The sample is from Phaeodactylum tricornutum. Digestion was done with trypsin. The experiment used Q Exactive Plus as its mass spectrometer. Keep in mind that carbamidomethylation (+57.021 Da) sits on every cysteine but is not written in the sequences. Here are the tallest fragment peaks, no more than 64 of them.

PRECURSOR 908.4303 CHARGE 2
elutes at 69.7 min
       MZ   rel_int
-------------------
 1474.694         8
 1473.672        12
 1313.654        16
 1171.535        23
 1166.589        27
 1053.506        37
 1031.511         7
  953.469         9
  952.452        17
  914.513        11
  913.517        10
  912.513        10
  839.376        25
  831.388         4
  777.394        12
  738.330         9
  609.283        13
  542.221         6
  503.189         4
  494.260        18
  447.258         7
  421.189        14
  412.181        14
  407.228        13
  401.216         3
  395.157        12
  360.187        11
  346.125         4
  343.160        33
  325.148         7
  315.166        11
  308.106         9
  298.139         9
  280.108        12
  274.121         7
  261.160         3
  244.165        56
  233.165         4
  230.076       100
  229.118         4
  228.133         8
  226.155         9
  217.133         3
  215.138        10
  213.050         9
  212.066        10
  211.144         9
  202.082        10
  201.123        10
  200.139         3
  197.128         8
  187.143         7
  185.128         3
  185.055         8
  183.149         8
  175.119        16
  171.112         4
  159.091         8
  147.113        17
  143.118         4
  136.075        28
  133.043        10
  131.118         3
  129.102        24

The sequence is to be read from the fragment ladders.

The precursor ion (m/z 908.4303, charge 2+) has a neutral mass of 1814.846 Da.

y series, read from the C-terminus, starting from water plus a proton (19.018):
y1 147.113: +128.095 = K
y2 244.165: +97.052 = P
y3 407.228: +163.063 = Y
y4 494.260: +87.032 = S
y5 609.283: +115.023 = D
y6 738.330: +129.047 = E
y7 839.376: +101.046 = T
y8 952.452: +113.076 = L/I
y9 1053.506: +101.054 = T
y10 1166.589: +113.083 = L/I
y11 1313.654: +147.065 = F
y12 1473.672: +160.018 = C(+57.02)
Beyond the last y ion, up to the whole peptide (MH+): 342.18 = possibly R + W

Reading from the N-terminal end, the b series starts at a proton (1.007):
b2 230.076: +229.069 = possibly D + N
b3 343.160: +113.084 = L/I
b4 503.189: +160.029 = C(+57.02)

These steps get as far as <229.069>LCFLTLTEDSYPK, leaving the gaps open. Any L could be I.

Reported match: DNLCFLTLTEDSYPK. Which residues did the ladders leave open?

DN accounts for the 229.069 gap (calc. 229.070).
Whole peptide: calculated 1814.840 Da, measured 1814.846.

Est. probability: 99%
Labelled peaks:
mz,ion
147.113,y1
244.165,y2
407.228,y3
494.260,y4
609.283,y5
738.330,y6
839.376,y7
952.452,y8
1053.506,y9
1166.589,y10
1313.654,y11
1473.672,y12
230.076,b2
343.160,b3
503.189,b4
129.102,y1-18
226.155,y2-18
212.066,b2-18
213.050,b2-17
325.148,b3-18
202.082,a2
315.166,a3
187.143,int(LT-28)
197.128,int(LT-18)
200.139,int(NL-28)
215.138,int(LT)
228.133,int(NL)
233.165,int(FL-28)
261.160,int(FL)
274.121,int(LC)
280.108,int(CF-28)
308.106,int(CF)
346.125,int(TED)
421.189,int(LCF)
133.043,imm C(cam)
136.075,imm Y